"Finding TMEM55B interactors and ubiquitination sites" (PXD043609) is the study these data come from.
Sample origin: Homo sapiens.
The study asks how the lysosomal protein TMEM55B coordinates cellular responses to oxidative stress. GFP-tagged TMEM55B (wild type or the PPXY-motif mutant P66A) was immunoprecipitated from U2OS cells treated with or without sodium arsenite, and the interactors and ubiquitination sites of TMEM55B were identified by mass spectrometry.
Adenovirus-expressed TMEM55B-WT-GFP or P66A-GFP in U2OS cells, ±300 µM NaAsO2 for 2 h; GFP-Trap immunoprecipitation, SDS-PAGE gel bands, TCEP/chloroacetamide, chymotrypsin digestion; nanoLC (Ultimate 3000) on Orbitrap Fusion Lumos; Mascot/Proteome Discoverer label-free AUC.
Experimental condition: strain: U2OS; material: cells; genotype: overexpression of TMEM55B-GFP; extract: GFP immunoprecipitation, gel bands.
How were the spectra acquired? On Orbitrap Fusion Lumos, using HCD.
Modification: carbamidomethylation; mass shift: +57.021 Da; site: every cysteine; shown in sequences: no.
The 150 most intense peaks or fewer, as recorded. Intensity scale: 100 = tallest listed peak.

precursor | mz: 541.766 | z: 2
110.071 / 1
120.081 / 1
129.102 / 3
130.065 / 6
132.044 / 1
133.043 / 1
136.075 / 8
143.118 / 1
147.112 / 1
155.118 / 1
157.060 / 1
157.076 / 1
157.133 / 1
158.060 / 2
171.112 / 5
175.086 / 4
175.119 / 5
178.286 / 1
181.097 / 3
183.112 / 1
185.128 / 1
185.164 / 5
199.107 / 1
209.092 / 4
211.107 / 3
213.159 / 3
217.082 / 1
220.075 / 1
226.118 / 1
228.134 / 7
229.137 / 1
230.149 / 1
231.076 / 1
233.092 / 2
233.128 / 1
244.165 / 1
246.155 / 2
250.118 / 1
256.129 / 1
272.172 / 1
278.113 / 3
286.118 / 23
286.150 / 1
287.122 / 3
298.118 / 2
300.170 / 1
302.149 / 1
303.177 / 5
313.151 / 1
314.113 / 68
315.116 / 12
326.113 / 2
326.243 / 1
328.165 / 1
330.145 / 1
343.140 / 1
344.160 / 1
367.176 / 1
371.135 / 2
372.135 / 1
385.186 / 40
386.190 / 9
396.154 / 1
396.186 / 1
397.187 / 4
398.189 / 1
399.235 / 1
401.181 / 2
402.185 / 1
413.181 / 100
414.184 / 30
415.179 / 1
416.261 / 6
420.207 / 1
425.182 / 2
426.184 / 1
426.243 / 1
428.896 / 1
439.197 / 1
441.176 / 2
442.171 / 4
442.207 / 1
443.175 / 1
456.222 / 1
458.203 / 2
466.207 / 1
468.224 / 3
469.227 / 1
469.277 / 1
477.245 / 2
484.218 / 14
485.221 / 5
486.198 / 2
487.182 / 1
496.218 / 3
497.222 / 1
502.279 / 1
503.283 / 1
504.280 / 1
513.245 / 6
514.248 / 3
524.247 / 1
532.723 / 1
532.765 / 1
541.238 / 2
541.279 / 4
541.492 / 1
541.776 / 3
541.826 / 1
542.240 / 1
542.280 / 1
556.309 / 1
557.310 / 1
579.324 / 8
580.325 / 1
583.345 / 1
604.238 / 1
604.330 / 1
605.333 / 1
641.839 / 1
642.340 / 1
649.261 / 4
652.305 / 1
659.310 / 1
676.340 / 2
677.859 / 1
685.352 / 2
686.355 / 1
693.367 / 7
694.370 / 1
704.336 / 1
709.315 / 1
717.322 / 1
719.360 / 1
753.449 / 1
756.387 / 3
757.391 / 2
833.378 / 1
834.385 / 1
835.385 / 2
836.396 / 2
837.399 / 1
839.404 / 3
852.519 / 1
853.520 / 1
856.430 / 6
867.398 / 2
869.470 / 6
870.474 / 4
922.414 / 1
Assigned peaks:
m/z 175.119: y1 +R
m/z 303.177: y2 +Q
m/z 416.261: y3 +L
m/z 579.324: y4 +Y
m/z 693.367: y5 +N
m/z 856.430: y6 +Y
m/z 477.245: y7²⁺ +P
m/z 286.150: y2-NH3
m/z 399.235: y3-NH3
m/z 676.340: y5-NH3
m/z 839.404: y6-NH3
m/z 420.207: y6-NH3²⁺
m/z 209.092: b2-H2O
m/z 486.198: b4-H2O
m/z 487.182: b4-NH3
m/z 649.261: b5-H2O
m/z 199.107: a2
m/z 532.765: prec-H2O²⁺
m/z 136.075: immonium Y
m/z 580.325: y4 13C
m/z 694.370: y5 13C
First choice: EPYNYLQR - 90%
Calculated mass: 1081.5193 Da; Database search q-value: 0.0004; Protein: Prolyl 3-hydroxylase 3 (P3H3, Q8IVL6); Protein positions: 155-162; Taxon: Homo sapiens; Stretches of unproven order: none